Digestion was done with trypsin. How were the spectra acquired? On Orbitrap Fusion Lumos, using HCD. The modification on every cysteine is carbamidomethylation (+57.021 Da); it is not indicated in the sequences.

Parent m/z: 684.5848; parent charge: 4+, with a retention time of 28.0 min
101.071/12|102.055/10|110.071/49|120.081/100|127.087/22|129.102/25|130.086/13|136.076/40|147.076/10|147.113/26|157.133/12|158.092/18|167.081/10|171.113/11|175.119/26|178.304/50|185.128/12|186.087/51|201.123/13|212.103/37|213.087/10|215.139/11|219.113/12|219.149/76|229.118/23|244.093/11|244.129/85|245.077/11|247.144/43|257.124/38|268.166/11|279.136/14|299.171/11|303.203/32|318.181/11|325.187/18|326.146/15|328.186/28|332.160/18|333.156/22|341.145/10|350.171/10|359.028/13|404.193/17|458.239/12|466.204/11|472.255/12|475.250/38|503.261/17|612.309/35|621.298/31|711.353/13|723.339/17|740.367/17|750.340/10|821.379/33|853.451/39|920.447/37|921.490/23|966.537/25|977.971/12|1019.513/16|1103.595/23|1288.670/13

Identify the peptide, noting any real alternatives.
VFANALTPNNEEM(ox)GQHLIQHGDGVK [98%]

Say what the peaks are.
Q immonium = 101.07; E immonium = 102.06; H immonium = 110.07; F immonium = 120.08; y1-H2O = 129.10; y1-NH3 = 130.09; y1 = 147.11; a2 = 219.15; b2 = 247.14; ANA internal = 257.12; NAL internal = 299.17; y3 = 303.20; b3 = 318.18; PNN internal = 326.15; FAN internal = 333.16; FANA internal = 404.19; y5 = 475.25; b5 = 503.26; y6 = 612.31; y7-NH3 = 723.34; y7 = 740.37; y8 = 853.45; y9 = 966.54; y10 = 1103.60; y12 = 1288.67

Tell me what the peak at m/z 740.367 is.
mz=740.367; ion=y7; description=the last 7 residues (QHGDGVK), charge 1+

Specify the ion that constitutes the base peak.
m/z 120.081 is assigned as F immonium, that is, the immonium ion of phenylalanine.

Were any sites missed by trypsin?
No.

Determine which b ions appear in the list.
b2, b3 and b5.